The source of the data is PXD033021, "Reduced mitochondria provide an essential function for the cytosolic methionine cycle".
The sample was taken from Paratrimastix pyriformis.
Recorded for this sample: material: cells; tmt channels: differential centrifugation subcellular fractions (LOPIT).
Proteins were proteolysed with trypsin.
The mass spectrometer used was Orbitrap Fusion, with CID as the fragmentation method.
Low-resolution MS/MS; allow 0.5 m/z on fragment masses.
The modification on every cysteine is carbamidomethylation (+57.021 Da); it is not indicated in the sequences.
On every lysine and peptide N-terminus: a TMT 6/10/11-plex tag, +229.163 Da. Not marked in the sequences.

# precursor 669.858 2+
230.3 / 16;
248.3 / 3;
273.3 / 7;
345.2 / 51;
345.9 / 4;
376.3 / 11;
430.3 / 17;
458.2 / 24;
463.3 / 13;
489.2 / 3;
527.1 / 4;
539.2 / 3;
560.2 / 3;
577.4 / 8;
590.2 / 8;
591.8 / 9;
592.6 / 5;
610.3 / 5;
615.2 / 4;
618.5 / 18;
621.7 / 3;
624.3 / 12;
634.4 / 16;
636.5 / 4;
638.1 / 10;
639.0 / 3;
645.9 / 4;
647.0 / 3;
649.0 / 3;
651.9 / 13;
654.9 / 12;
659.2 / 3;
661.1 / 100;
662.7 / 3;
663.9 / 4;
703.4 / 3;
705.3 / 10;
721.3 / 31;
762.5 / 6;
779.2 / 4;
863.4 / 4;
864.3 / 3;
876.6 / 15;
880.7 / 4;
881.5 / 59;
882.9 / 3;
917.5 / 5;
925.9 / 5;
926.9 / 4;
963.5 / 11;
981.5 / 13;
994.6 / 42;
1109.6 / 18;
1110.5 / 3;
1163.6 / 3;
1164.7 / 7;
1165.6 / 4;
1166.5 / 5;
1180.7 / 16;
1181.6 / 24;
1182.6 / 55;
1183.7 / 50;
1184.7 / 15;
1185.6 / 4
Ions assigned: {"b1": 345.2, "y1": 376.3, "a2": 430.3, "b2": 458.2, "y2": 463.3, "y3": 577.4, "a3": 590.2, "b3": 618.5, "y4": 634.4, "parent-H2O++": 661.1, "y5-H2O": 703.4, "b4": 705.3, "y5": 721.3, "b5": 762.5, "y6-H2O": 863.4, "b6": 876.6, "y6": 881.5, "b7": 963.5, "y7": 994.6}
Best hit: DICSGNSK (0.99)
Explained intensity: 54%
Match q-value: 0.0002
From protein: Actin binding protein (PAPYR_5280, A0ABQ8UHQ0)
Location: 255-262
Order taken from the database: none